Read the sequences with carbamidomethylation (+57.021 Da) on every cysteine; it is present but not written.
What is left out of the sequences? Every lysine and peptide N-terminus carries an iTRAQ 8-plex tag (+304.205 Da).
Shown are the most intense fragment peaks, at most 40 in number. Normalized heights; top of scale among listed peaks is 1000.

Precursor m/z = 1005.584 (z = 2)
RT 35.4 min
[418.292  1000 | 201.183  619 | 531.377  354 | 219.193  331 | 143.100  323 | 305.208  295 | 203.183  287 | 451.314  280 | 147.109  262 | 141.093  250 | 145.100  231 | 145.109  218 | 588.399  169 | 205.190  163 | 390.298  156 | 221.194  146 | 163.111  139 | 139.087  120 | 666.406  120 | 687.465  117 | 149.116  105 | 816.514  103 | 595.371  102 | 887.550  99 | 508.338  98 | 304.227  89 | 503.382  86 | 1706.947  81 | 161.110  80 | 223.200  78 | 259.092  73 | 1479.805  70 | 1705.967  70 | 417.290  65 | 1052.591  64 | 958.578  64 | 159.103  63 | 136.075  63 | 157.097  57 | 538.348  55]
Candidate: LIGVEAAGESIASGK
Assignment confidence: 99%
Chemical formula: C74[13C]14H152N22[15N]2O28
Theoretical neutral mass: 2009.1618 Da
Intensity explained: 45%
Protein's organism: Microcystis aeruginosa
Residues whose order the peaks leave open: G8-I11
Matched peaks: b1 = 418.292, b2 = 531.377, intact tag = 305.208, y1 = 451.314, b3 = 588.399, a1 = 390.298, y4 = 666.406, b4 = 687.465, b5 = 816.514, y3 = 595.371, b6 = 887.550, y2 = 508.338, a2 = 503.382, y13 = 1479.805, y8 = 1052.591, b7 = 958.578, int. GV = 157.097

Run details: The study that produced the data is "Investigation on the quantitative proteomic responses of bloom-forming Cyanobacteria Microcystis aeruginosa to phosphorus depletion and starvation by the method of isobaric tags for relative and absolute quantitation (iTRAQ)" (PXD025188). Species of origin: Microcystis aeruginosa. Sample details: strain: FACHB-905; material: cells; medium: BG-11 with varied phosphorus; time: 7 days; mixed conditions: phosphorus 5.4 mg/L (2 replicates), 0.054 mg/L (3 replicates), 0 mg/L (3 replicates); fraction: SCX fraction 5. Proteolytic enzyme: trypsin. Spectra were acquired by HCD fragmentation; the instrument was Q Exactive HF.